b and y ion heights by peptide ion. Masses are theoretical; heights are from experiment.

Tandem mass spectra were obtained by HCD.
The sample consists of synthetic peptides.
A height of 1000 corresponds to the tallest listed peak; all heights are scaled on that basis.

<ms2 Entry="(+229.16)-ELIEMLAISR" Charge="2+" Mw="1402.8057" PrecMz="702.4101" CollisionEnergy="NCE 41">
<mzs>175.119 262.151 359.213 375.235 446.272 472.297 559.356 585.381 690.397 714.424 819.439 845.464 932.523 958.548 1029.585 1045.607 1142.669</mzs>
<intensities>620 150 780 70 120 500 70 320 300 1000 180 840 200 350 250 270 10</intensities>
<ion>"y1" "y2" "b1" "y3" "y4" "b2" "y5" "b3" "y6" "b4" "y7" "b5" "y8" "b6" "b7" "y9" "b8"</ion>
</ms2>

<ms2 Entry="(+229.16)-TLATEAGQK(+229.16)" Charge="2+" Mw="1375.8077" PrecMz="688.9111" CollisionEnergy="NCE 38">
<mzs>331.218 376.276 444.302 504.334 515.339 561.356 616.387 632.393 745.429 761.435 816.466 862.483 873.488 933.520 1001.547 1046.604</mzs>
<intensities>490 1000 270 140 360 300 180 410 240 90 220 240 110 290 90 120</intensities>
<ion>"b1" "y1" "b2" "y2" "b3" "y3" "b4" "y4" "b5" "y5" "b6" "y6" "b7" "y7" "b8" "y8"</ion>
</ms2>

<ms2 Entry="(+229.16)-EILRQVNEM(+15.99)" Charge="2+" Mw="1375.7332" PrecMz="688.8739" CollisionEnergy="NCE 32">
<mzs>166.053 295.096 359.213 371.245 409.139 435.274 472.297 484.808 541.830 585.381 606.351 741.482 792.367 869.541 905.451 968.609 1018.535 1082.652 1211.695</mzs>
<intensities>290 30 200 150 40 100 180 70 250 210 1000 80 30 40 40 50 100 50 80</intensities>
<ion>"y1" "y2" "b1" "b4²⁺" "y3" "b5²⁺" "b2" "b6²⁺" "b7²⁺" "b3" "b8²⁺" "b4" "y6" "b5" "y7" "b6" "y8" "b7" "b8"</ion>
</ms2>

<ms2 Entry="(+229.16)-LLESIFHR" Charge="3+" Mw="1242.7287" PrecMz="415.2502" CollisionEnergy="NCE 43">
<mzs>156.593 175.119 230.127 312.178 343.254 456.338 459.246 572.330 585.381 659.362 672.413</mzs>
<intensities>60 590 30 260 1000 500 460 80 480 60 140</intensities>
<ion>"y2²⁺" "y1" "y3²⁺" "y2" "b1" "b2" "y3" "y4" "b3" "y5" "b4"</ion>
</ms2>

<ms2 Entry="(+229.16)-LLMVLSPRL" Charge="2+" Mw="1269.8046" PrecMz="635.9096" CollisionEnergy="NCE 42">
<mzs>132.102 288.203 343.254 385.256 456.338 472.288 570.362 585.372 587.379 684.440 686.447 799.531 886.563 928.565</mzs>
<intensities>10 10 1000 140 650 100 90 60 540 70 440 200 110 240</intensities>
<ion>"y1" "y2" "b1" "y3" "b2" "y4" "b8²⁺" "y5" "b3" "y6" "b4" "b5" "b6" "y8"</ion>
</ms2>

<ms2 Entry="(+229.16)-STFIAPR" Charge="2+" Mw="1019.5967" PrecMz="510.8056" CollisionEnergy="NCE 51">
<mzs>175.119 272.172 317.202 343.209 418.250 456.293 565.318 603.361 678.402 704.409</mzs>
<intensities>660 290 370 110 1000 70 780 40 110 20</intensities>
<ion>"y1" "y2" "b1" "y3" "b2" "y4" "b3" "y5" "b4" "y6"</ion>
</ms2>

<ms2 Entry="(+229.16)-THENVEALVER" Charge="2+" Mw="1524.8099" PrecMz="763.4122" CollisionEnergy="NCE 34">
<mzs>175.119 304.162 331.218 403.230 405.719 468.277 470.240 505.759 516.314 562.301 587.351 597.319 598.307 676.356 711.362 716.394 810.431 815.462 929.505 939.473 1010.510 1058.548 1123.594 1195.607 1222.663 1351.706</mzs>
<intensities>860 70 470 80 150 230 480 1000 70 190 460 330 220 50 180 130 160 130 350 230 230 250 180 250 80 140</intensities>
<ion>"y1" "y2" "b1" "y3" "b5²⁺" "b2" "b6²⁺" "b7²⁺" "y4" "b8²⁺" "y5" "b3" "y10²⁺" "b10²⁺" "b4" "y6" "b5" "y7" "y8" "b6" "b7" "y9" "b8" "y10" "b9" "b10"</ion>
</ms2>

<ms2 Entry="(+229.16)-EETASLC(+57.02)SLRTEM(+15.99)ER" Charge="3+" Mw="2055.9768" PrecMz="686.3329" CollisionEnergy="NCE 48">
<mzs>175.119 304.162 341.147 359.213 488.255 589.303 599.271 660.340 688.856 747.372 803.901 860.456 1020.487 1107.519 1220.603</mzs>
<intensities>1000 200 10 410 490 510 50 500 50 500 10 90 40 20 30</intensities>
<ion>"y1" "y2" "y5²⁺" "b1" "b2" "b3" "y9²⁺" "b4" "b10²⁺" "b5" "b12²⁺" "b6" "b7" "b8" "b9"</ion>
</ms2>

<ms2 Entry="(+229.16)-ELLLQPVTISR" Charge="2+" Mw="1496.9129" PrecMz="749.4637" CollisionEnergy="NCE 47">
<mzs>175.119 262.151 359.213 375.235 472.297 476.283 585.381 672.404 698.465 800.462 826.524 913.547 1026.631 1139.715</mzs>
<intensities>400 140 1000 70 830 90 890 180 400 40 260 70 40 40</intensities>
<ion>"y1" "y2" "b1" "y3" "b2" "y4" "b3" "y6" "b4" "y7" "b5" "y8" "y9" "y10"</ion>
</ms2>

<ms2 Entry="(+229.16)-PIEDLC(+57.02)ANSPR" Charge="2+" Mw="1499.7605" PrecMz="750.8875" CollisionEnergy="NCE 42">
<mzs>175.119 272.172 327.223 359.204 440.307 473.247 544.284 569.350 684.377 704.314 797.461 817.398 932.425 957.491 1028.528 1061.468 1142.571 1174.552 1229.603</mzs>
<intensities>370 550 50 350 320 80 130 260 1000 80 300 670 160 170 80 90 50 60 10</intensities>
<ion>"y1" "y2" "b1" "y3" "b2" "y4" "y5" "b3" "b4" "y6" "b5" "y7" "y8" "b6" "b7" "y9" "b8" "y10" "b9"</ion>
</ms2>

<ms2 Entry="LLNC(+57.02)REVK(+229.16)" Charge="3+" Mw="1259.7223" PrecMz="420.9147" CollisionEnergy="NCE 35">
<mzs>227.175 376.276 380.748 460.763 475.344 517.784 574.326 604.387 657.350</mzs>
<intensities>30 270 40 150 120 1000 710 130 10</intensities>
<ion>"b2" "y1" "y4²⁺" "y5²⁺" "y2" "y6²⁺" "y7²⁺" "y3" "b5"</ion>
</ms2>

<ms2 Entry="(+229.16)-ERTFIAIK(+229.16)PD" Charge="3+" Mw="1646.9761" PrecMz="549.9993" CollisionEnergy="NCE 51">
<mzs>231.098 258.161 294.681 308.684 359.213 382.219 438.761 474.279 515.314 516.818 530.821 616.362 701.440 763.430 772.477 876.514 947.551 1032.629 1060.635</mzs>
<intensities>1000 260 330 130 270 200 180 240 120 40 40 30 30 130 30 170 130 120 40</intensities>
<ion>"y2" "b2²⁺" "y3²⁺" "b3²⁺" "b1" "b4²⁺" "b5²⁺" "b6²⁺" "b2" "y7²⁺" "b7²⁺" "b3" "y4" "b4" "y5" "b5" "b6" "y7" "b7"</ion>
</ms2>